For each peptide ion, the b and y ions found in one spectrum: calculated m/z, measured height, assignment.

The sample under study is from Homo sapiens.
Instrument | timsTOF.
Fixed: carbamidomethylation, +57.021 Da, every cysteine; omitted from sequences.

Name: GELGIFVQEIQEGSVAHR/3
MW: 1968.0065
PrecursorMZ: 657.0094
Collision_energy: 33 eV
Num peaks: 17
300.155 51 b(3)
357.177 100 b(4)
470.261 69 b(5)
569.315 56 y(5)
617.329 41 b(6)
626.337 89 y(6)
627.315 96 y(11)^2
676.849 61 y(12)^2
750.384 83 y(13)^2
755.379 39 y(7)
835.436 46 y(15)^2
844.456 51 b(8)
883.438 67 y(8)
956.500 58 y(17)^2
973.499 36 b(9)
996.522 41 y(9)
1253.623 100 y(11)

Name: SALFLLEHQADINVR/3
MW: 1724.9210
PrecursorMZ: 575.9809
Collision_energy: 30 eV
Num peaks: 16
272.160 38 b(3)
388.230 37 y(3)
476.752 19 y(8)^2
501.314 71 y(4)
541.273 19 y(9)^2
597.815 45 y(10)^2
616.341 30 y(5)
654.357 41 y(11)^2
687.378 33 y(6)
727.891 100 y(12)^2
776.412 47 b(14)^2
784.433 60 y(13)^2
815.437 70 y(7)
952.496 30 y(8)
1081.538 14 y(9)
1194.623 45 y(10)

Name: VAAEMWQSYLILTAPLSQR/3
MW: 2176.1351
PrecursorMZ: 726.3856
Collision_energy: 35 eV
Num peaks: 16
300.677 80 y(5)^2
390.210 18 y(3)
502.233 42 b(5)
503.294 60 y(4)
600.346 76 y(5)
671.383 100 y(6)
688.312 58 b(6)
745.422 44 y(13)^2
772.431 56 y(7)
816.371 63 b(7)
885.515 87 y(8)
998.599 20 y(9)
1066.466 46 b(9)
1179.550 20 b(10)
1292.634 37 b(11)
1361.779 39 y(12)

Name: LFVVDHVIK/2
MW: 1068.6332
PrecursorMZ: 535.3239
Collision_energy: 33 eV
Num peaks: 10
261.160 56 b(2)
359.265 32 y(3)
360.228 32 b(3)
496.324 65 y(4)
611.351 74 y(5)
710.420 82 y(6)
711.382 34 b(6)
809.488 100 y(7)
810.451 28 b(7)
956.556 30 y(8)

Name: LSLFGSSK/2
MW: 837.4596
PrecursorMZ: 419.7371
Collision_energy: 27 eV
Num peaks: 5
321.177 92 y(3)
378.198 100 y(4)
525.267 57 y(5)
638.351 69 y(6)
725.383 83 y(7)

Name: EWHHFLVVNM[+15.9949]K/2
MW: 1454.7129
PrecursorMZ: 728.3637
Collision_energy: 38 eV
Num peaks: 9
408.191 73 y(3)
453.188 76 b(3)
507.260 50 y(4)
590.247 79 b(4)
606.328 31 y(5)
737.315 100 b(5)
850.399 43 b(6)
1003.539 64 y(8)
1048.536 95 b(8)

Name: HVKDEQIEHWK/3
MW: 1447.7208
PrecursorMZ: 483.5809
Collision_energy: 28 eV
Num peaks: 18
237.135 60 b(2)
333.192 32 y(2)
365.230 45 b(3)
470.251 61 y(3)
480.257 18 b(4)
490.246 50 b(8)^2
558.775 47 b(9)^2
599.294 63 y(4)
606.804 55 y(9)^2
609.299 53 b(5)
651.815 42 b(10)^2
712.378 100 y(5)
737.358 64 b(6)
840.436 34 y(6)
850.442 34 b(7)
969.479 38 y(7)
979.484 37 b(8)
1084.506 35 y(8)

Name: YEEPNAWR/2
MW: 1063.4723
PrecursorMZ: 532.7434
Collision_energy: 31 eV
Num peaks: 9
293.113 38 b(2)
361.198 34 y(2)
432.235 47 y(3)
519.209 23 b(4)
546.278 31 y(4)
643.331 48 y(5)
704.289 28 b(6)
772.374 100 y(6)
901.416 35 y(7)

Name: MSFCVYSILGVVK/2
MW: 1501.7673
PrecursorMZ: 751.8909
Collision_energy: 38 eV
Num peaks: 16
219.080 38 b(2)
246.181 32 y(2)
345.250 16 y(3)
366.148 26 b(3)
402.271 42 y(4)
515.355 59 y(5)
526.179 33 b(4)
625.247 37 b(5)
628.439 100 y(6)
715.471 74 y(7)
788.311 11 b(6)
878.535 48 y(8)
977.603 46 y(9)
1137.634 14 y(10)
1158.532 25 b(10)
1284.702 19 y(11)

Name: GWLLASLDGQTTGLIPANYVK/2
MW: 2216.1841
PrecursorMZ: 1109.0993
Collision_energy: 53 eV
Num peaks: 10
244.108 69 b(2)
409.245 90 y(3)
470.276 100 b(4)
541.313 64 b(5)
691.377 89 y(6)
741.429 53 b(7)
804.461 57 y(7)
917.545 27 y(8)
1075.615 55 y(10)
1361.742 47 y(13)

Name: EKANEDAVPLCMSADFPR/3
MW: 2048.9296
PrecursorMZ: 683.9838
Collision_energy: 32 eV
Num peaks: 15
379.669 73 b(7)^2
419.240 56 y(3)
477.730 36 b(9)^2
534.267 45 y(4)
572.267 39 b(5)
597.276 100 y(10)^2
605.304 42 y(5)
692.336 53 y(6)
758.332 60 b(7)
816.356 34 b(15)^2
823.377 64 y(7)
857.400 57 b(8)
983.407 7 y(8)
1096.491 42 y(9)
1193.544 25 y(10)

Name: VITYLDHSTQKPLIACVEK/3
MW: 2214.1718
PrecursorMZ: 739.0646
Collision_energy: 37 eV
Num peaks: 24
375.224 6 y(3)
465.260 52 y(8)^2
477.271 52 b(4)
529.307 76 y(9)^2
535.254 37 y(4)
606.292 81 y(5)
687.376 67 y(12)^2
692.367 63 b(12)^2
719.376 41 y(6)
755.906 16 y(13)^2
813.419 47 y(14)^2
832.460 23 y(7)
842.441 29 b(7)
869.961 100 y(15)^2
920.985 51 b(16)^2
929.473 30 b(8)
929.512 41 y(8)
951.493 25 y(16)^2
1002.017 89 y(17)^2
1030.520 42 b(9)
1057.607 28 y(9)
1058.559 50 y(18)^2
1286.674 20 b(11)
1286.714 23 y(11)